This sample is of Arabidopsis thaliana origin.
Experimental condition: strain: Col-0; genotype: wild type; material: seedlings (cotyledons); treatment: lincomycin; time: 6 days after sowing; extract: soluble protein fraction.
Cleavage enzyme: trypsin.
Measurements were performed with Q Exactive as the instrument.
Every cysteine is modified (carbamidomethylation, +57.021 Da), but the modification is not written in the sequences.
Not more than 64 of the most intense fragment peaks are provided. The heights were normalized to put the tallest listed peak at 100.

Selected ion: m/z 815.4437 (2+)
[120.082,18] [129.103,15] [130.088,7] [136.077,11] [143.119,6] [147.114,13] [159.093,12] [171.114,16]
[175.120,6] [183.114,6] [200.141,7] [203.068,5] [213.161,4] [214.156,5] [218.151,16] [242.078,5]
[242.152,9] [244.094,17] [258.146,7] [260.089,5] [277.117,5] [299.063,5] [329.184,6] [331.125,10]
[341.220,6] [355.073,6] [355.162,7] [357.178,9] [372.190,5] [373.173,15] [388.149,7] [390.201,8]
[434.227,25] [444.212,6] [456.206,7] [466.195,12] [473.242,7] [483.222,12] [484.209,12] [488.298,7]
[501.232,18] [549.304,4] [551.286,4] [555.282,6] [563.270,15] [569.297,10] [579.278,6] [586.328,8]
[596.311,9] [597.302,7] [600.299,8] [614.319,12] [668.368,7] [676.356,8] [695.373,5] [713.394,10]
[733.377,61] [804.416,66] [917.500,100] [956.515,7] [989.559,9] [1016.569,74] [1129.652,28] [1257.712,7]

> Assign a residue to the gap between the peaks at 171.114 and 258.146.
Observed 87.032, residue mass 87.032, matched to serine (S).

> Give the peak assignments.
147.114 [y1]; 218.151 [y2]; 434.227 [y4]; 563.270 [y5]; 676.356 [y6]; 733.377 [y7]; 804.416 [y8]; 917.500 [y9]; 1016.569 [y10]; 1129.652 [y11]; 1257.712 [y12]; 171.114 [b2]; 258.146 [b3]; 373.173 [b4]; 501.232 [b5]; 614.319 [b6]; 713.394 [b7]; 129.103 [y1-H2O]; 130.088 [y1-NH3]; 200.141 [y2-H2O]; 329.184 [y3-H2O]; 355.162 [b4-H2O]; 483.222 [b5-H2O]; 484.209 [b5-NH3]; 596.311 [b6-H2O]; 695.373 [b7-H2O]; 143.119 [a2]; 473.242 [a5]; 203.068 [internal SD]; 213.161 [internal LV]; 214.156 [internal QL-CO]; 242.078 [internal GSD-H2O]; 242.152 [internal QL]; 244.094 [internal DQ]; 260.089 [internal GSD]; 331.125 [internal SDQ]; 341.220 [internal QLV]; 357.178 [internal DQL]; 388.149 [internal GSDQ]; 444.212 [internal SDQL]

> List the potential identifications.
LGSDQLVLAGLESEAK (0.99)

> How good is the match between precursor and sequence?
We calculate m/z 815.4383, so the error is +6.6 ppm.

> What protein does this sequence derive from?
Homoserine kinase (HSK, Q8L7R2), residues 171 to 186; it is shared, with other genes numbering 4.